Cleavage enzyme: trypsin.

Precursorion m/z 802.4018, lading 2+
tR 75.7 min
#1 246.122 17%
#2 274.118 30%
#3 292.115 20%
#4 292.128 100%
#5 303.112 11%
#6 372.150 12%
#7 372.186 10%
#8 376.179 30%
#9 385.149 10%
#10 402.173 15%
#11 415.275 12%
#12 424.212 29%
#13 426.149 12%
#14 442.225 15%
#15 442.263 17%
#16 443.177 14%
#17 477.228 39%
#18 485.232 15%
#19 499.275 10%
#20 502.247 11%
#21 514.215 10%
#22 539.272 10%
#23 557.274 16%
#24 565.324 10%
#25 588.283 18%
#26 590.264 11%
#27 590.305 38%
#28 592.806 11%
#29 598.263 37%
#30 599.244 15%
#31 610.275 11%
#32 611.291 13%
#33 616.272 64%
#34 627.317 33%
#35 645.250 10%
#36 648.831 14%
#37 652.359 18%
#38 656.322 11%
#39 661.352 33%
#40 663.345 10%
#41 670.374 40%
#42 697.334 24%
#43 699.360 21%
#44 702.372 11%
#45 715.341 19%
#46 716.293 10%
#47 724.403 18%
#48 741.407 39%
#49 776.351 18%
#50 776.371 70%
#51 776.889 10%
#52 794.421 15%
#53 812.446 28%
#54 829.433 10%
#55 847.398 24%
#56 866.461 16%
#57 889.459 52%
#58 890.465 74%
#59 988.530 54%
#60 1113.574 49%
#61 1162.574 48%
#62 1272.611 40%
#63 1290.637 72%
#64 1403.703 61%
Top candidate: unassigned